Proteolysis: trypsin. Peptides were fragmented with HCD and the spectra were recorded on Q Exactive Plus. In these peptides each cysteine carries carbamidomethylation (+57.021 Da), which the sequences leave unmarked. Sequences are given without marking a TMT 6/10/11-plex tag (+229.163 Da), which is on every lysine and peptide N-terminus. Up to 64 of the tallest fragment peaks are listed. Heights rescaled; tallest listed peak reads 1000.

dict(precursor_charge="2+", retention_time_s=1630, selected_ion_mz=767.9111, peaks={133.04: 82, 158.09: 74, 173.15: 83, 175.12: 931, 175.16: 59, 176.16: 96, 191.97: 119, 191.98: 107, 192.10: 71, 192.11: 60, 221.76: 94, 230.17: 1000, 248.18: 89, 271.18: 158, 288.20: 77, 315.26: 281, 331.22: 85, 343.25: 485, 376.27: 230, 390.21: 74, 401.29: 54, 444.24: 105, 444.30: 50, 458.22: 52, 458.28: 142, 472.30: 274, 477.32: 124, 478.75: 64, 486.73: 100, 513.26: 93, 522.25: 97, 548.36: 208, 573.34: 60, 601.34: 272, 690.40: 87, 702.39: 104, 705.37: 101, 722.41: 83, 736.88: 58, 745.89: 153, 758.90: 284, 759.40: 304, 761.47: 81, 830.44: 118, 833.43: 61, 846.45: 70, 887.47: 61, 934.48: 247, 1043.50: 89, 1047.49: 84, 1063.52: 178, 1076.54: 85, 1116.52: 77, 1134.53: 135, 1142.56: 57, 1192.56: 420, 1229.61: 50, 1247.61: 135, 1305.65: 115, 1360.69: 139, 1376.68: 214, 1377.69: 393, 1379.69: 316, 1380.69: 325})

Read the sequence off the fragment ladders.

The precursor at m/z 767.9111 with charge 2+ has a neutral mass of 1533.808 Da.

y ladder (C-terminus first), start = water + proton (19.018):
y1 175.12: +156.10 = R
y2 288.20: +113.08 = L/I
y3 401.29: +113.09 = L/I
y ion 705.37: +304.08 = an unread stretch
y ion 833.43: +128.06 = Q
y ion 934.48: +101.05 = T
y ion 1063.52: +129.04 = E
y ion 1192.56: +129.04 = E
The gap from the last y ion to the whole peptide (MH+) is 342.25, which corresponds to L/I with the terminal +229.16

Reading from the N-terminal end, the b series starts at a proton (1.007):
b1 343.25: +342.24 = L/I with the terminal +229.16
b2 472.30: +129.05 = E
b3 601.34: +129.04 = E
b4 702.39: +101.05 = T
b5 830.44: +128.05 = Q
b6 887.47: +57.03 = G
b7 1047.49: +160.02 = C(+57.02)
b8 1134.53: +87.04 = S
b9 1247.61: +113.08 = L/I
b10 1360.69: +113.08 = L/I
Going from the last b ion to the whole peptide (MH+ minus water): 156.11 = R

The peptide comes out as IEETQGCSIIR, calculated mass 1533.802 Da. The ladders do not distinguish L from I.

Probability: 99%
Fragment annotation:
| m/z | ion |
|---|---|
| 133.04 | Imm-C(cam) |
| 158.09 | y1-NH3 |
| 175.12 | y1 |
| 230.17 | tag ion |
| 271.18 | y2-NH3 |
| 288.20 | y2 |
| 315.26 | a1 |
| 343.25 | b1 |
| 401.29 | y3 |
| 444.30 | a2 |
| 472.30 | b2 |
| 573.34 | a3 |
| 601.34 | b3 |
| 702.39 | b4 |
| 705.37 | y6 |
| 758.90 | prec-H2O++ |
| 759.40 | prec-NH3++ |
| 830.44 | b5 |
| 833.43 | y7 |
| 887.47 | b6 |
| 934.48 | y8 |
| 1047.49 | b7 |
| 1063.52 | y9 |
| 1116.52 | b8-H2O |
| 1134.53 | b8 |
| 1192.56 | y10 |
| 1229.61 | b9-H2O |
| 1247.61 | b9 |
| 1360.69 | b10 |